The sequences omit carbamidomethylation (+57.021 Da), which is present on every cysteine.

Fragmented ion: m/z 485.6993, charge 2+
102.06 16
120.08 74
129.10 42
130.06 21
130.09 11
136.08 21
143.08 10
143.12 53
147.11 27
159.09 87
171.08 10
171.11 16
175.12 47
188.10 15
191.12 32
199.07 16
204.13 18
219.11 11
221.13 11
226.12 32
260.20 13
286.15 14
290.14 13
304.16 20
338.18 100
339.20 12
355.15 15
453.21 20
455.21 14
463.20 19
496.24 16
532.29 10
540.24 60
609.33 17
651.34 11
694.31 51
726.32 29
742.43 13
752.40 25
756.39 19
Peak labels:
m/z 338.18: y2
m/z 159.09: immonium W
m/z 540.24: y4
m/z 175.12: y1
m/z 726.32: y5
m/z 136.08: immonium Y
m/z 453.21: y3
m/z 102.06: a1
m/z 355.15: y5-NH3 2+
Proposed sequence: EDWSDYR (confidence 99%)
PTMs: none; Elemental formula: C42H55N11O16; Calculated mass: 969.3828 Da; Mass error: +1.3 ppm; Backbone bonds with an ion: 5 of 6; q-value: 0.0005; Organism: Marchantia polymorpha; Stretches of unproven order: E1-D2

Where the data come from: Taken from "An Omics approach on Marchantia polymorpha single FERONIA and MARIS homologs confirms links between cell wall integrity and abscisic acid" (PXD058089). Taxonomy: Marchantia polymorpha. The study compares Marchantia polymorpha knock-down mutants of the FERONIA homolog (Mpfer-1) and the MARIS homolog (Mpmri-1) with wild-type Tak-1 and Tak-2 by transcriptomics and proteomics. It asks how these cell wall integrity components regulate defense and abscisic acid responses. The sample: run type: fraction series; material: thallus with rhizoids; pooled conditions: Tak-1, Tak-2, Mpfer-1, Mpmri-1; extract: strong cation exchange fractionation; fraction: SCX fraction 6. Enzymatic digestion was performed using trypsin. Data were collected with HCD fragmentation on Q Exactive Plus.